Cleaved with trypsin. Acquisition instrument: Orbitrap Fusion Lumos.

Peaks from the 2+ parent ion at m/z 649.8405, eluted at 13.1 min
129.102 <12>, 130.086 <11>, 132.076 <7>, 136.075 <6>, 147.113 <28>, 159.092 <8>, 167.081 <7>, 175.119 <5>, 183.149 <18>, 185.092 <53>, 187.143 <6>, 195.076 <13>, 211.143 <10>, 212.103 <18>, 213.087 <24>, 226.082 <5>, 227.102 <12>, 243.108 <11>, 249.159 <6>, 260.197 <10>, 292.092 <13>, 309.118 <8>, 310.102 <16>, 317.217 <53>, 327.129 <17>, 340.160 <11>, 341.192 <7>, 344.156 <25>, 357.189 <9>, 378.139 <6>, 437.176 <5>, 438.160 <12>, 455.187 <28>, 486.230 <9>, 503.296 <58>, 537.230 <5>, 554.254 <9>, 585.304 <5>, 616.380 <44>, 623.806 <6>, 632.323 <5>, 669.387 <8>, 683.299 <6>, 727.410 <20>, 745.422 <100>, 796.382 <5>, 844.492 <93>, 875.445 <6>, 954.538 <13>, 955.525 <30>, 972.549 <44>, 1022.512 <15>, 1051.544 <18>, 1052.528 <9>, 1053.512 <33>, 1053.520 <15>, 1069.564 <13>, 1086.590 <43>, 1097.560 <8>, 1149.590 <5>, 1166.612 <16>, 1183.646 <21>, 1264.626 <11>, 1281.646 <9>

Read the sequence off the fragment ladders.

The neutral mass of the precursor (m/z 649.8405, 2+) is 1297.666 Da.

Stepping through the y ions from the C-terminus, beginning from water plus a proton (19.018):
y1 147.113: +128.095 = K
y2 260.197: +113.084 = L/I
y3 317.217: +57.020 = G
y4 503.296: +186.079 = W
y5 616.380: +113.084 = L/I
y6 745.422: +129.042 = E
y7 844.492: +99.070 = V
y8 972.549: +128.057 = Q
y9 1086.590: +114.041 = N
y10 1183.646: +97.056 = P
Difference between MH+ and the last y ion: 115.03 = D

b ions read from the N-terminal end; the starting point is a proton (1.007):
b2 213.087: +212.080 = tentatively D + P, order unknown
b3 327.129: +114.042 = N
b4 455.187: +128.058 = Q
b5 554.254: +99.067 = V
b6 683.299: +129.045 = E
b7 796.382: +113.083 = L/I

The match is DPNQVELWGLK (calculated mass 1297.667 Da). These steps cannot tell L from I.

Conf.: 99%
Fragment ions: {"147.11": "y1+", "260.20": "y2+", "317.22": "y3+", "503.30": "y4+", "616.38": "y5+", "745.42": "y6+", "844.49": "y7+", "972.55": "y8+", "1086.59": "y9+", "1183.65": "y10+", "213.09": "b2+", "327.13": "b3+", "455.19": "b4+", "554.25": "b5+", "683.30": "b6+", "796.38": "b7+", "129.10": "y1-H2O+", "130.09": "y1-NH3+", "727.41": "y6-H2O+", "954.54": "y8-H2O+", "955.53": "y8-NH3+", "1069.56": "y9-NH3+", "1166.61": "y10-NH3+", "195.08": "b2-H2O+", "309.12": "b3-H2O+", "310.10": "b3-NH3+", "437.18": "b4-H2O+", "438.16": "b4-NH3+", "537.23": "b5-NH3+", "185.09": "a2+", "212.10": "int. PN", "243.11": "int. NQ", "340.16": "int. PNQ", "357.19": "int. LWG", "486.23": "int. ELWG", "159.09": "immonium W"}